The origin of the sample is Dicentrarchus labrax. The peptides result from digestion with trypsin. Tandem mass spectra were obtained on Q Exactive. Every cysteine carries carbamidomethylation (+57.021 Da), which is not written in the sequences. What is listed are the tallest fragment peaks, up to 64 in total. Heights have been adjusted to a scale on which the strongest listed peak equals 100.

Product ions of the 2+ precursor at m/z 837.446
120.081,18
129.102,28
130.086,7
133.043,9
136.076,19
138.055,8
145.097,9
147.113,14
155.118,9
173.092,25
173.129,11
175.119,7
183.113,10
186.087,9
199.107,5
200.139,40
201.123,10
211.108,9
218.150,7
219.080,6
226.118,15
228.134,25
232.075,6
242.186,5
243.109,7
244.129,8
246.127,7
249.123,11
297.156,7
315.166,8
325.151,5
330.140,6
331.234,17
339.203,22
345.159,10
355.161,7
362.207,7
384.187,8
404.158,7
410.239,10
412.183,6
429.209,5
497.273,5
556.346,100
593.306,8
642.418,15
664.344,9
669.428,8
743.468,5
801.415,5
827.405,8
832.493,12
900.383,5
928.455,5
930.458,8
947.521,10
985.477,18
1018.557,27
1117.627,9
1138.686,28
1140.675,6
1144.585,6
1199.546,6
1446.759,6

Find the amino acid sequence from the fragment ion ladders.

The uncharged mass of the precursor at m/z 837.446 (2+) is 1672.877 Da.

y series, read from the C-terminus, starting from water plus a proton (19.018):
y1 147.113: +128.095 = K
y2 218.150: +71.037 = A
y3 331.234: +113.084 = L/I
y5 556.346: +225.112 = a gap that may be P + Q (this step gives no order)
y6 669.428: +113.082 = L/I
y7 832.493: +163.065 = Y
y8 947.521: +115.028 = D
y9 1018.557: +71.036 = A
y10 1117.627: +99.070 = V
y? 1446.759: +329.132 = a stretch of undetermined residues
From the final y ion to the full peptide (MH+): 227.13 = a gap that may be A + R, or L/I + N, or Q + V (this step gives no order)

b ladder as read from the N-terminus, with a proton (1.007) as the base:
b2 228.134: +227.127 = a gap that may be A + R, or L/I + N, or Q + V (this step gives no order)
b3 315.166: +87.032 = S
b? 429.209: +114.043 = possibly N, or G + G

Between the cleavages of b 429.209 and y 1117.627, by the precursor mass: 128.06 = Q

Result: <gap 227.127>S<gap 114.043>QVADYL<gap 225.112>LAK, incomplete where a mass is shown. Any L could be I.

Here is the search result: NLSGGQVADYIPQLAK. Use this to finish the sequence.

- NL: calculated 227.127, observed 227.127
- GG: calculated 114.043, observed 114.043
- PQ: calculated 225.111, observed 225.112
Peptide mass: 1672.878 Da (calculated).

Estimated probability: 0.99
Peak annotations: 556.35 = y5; 200.14 = a2; 129.10 = y1-H2O; 1018.56 = y9; 228.13 = b2; 339.20 = internal IPQ; 136.08 = imm(Y); 331.23 = y3; 226.12 = internal PQ; 147.11 = y1; 832.49 = y7; 947.52 = y8; 410.24 = internal PQLA; 201.12 = y2-NH3; 186.09 = internal GQ; 211.11 = b2-NH3; 1117.63 = y10; 315.17 = b3; 669.43 = y6; 218.15 = y2; 243.11 = internal GGQ; 297.16 = b3-H2O; 355.16 = b4-NH3; 130.09 = y1-NH3; 330.14 = internal SGGQ; 1446.76 = y14; 412.18 = b5-NH3; 429.21 = b5